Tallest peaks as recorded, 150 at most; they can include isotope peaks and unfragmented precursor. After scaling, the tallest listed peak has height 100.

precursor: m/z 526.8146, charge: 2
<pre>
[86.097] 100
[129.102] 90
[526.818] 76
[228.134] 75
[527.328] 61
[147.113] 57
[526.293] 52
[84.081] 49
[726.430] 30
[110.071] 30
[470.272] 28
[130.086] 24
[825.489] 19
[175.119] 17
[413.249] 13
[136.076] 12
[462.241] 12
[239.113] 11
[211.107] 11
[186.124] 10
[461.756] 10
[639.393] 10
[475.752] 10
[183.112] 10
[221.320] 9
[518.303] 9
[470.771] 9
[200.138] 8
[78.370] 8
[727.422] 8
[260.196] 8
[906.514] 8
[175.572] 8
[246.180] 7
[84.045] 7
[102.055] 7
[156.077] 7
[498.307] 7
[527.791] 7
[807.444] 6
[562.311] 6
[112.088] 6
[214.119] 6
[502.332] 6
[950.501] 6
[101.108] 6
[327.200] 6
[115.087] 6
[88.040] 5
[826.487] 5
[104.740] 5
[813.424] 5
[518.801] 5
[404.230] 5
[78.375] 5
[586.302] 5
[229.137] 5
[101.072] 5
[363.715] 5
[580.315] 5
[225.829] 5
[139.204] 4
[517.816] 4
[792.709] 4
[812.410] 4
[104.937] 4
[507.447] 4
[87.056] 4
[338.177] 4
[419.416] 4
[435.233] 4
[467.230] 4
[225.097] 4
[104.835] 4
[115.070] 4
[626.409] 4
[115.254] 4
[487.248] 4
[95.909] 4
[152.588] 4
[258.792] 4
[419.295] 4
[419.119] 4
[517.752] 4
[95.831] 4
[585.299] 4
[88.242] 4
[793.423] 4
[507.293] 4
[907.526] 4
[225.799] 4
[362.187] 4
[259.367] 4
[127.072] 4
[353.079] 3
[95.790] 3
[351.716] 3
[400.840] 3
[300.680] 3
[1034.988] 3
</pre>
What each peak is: Imm-K-NH3 (84.081); Imm-L/I (86.097); Imm-N (87.056); Imm-K (101.108); Imm-H (110.071); y1-H2O (129.102); y1-NH3 (130.086); y1 (147.113); int(NV-CO) (186.124); a2 (200.138); b2-NH3 (211.107); int(NV) (214.119); int(SH) (225.097); b2 (228.134); b2 13C (229.137); y2 (260.196); b3 (327.200); y6(2+) (363.715); y7(2+) (413.249); y8-NH3(2+) (461.756); y8(2+) (470.272); y8(2+) 13C (470.771); y4 (502.332); prec-H2O(2+) (517.816); prec-NH3(2+) (518.303); prec-NH3(2+) 13C (518.801); y5 (639.393); y6 (726.430); b7 (793.423); y7 (825.489); y7 13C (826.487); b8 (906.514)
Top candidate: LNVSHNKLK, near certain, 99%
Modifications: none
Elemental formula: C46H81N15O13
Precursor error: +0.8 ppm
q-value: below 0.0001
From protein: Leucine-rich repeat-containing protein 40 (LRRC40, Q9H9A6)
Residues: 133-141
Measured neutral mass: 1051.615 Da
Order not fixed by the main ion series: N6-K7

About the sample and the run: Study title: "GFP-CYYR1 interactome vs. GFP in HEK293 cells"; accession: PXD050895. Species sampled: Homo sapiens. The sample: strain: HEK293; material: cell lysate; extract: GFP-Trap affinity pull-down. The digest was prepared with trypsin. Setup: Q Exactive HF-X, HCD.